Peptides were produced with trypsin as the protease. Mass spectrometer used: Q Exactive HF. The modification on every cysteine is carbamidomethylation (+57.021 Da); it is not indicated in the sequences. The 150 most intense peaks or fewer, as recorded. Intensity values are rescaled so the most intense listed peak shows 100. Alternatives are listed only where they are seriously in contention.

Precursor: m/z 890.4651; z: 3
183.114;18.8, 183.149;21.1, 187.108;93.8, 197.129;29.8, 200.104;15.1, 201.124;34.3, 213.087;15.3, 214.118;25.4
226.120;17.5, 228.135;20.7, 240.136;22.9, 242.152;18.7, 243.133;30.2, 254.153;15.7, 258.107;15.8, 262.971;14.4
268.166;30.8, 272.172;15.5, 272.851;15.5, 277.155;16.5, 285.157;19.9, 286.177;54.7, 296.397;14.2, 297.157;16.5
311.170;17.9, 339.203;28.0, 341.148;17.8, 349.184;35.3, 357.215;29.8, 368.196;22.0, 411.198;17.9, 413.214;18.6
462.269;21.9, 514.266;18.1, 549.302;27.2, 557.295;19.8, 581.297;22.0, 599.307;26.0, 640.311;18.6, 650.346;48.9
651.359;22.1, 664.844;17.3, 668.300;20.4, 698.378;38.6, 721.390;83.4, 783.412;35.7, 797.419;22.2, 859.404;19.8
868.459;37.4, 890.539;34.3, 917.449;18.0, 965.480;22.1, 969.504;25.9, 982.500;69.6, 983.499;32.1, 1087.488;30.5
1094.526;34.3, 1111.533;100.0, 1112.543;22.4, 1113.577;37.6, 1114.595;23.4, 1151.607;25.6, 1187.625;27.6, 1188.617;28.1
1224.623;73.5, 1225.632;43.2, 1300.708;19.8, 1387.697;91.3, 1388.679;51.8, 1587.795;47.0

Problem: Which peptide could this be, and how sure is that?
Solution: SVVAGGGAVEAALSIYLENFATSLSSR (confidence 99%)

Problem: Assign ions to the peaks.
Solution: 183.114 internal LS-H2O, 187.108 b2, 201.124 internal LS, 228.135 internal VAG, 243.133 internal LE, 268.166 b3-H2O, 277.155 internal IY, 285.157 internal VAGG, 286.177 b3, 339.203 b4-H2O, 349.184 y3, 357.215 b4, 462.269 y4, 549.302 y5, 581.297 b8-H2O, 599.307 b8, 650.346 y6, 698.378 b9, 721.390 y7, 868.459 y8, 965.480 y9-NH3, 969.504 b12, 982.500 y9, 983.499 y9+i, 1094.526 y10-NH3, 1111.533 y10, 1112.543 y10+i, 1151.607 b14-H2O, 1224.623 y11, 1225.632 y11+i, 1387.697 y12, 1587.795 y14

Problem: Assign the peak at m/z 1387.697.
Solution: That's y12 at m/z 1387.697, in other words the last 12 residues (YLENFATSLSSR), charge 1+.

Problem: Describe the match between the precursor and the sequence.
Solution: Compared with the calculated m/z (890.4642), the error amounts to +1.0 ppm.

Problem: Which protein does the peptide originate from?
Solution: T-complex protein 1 subunit alpha (tcp1-alpha, V5RFY2, Locusta migratoria), residues 410 to 436.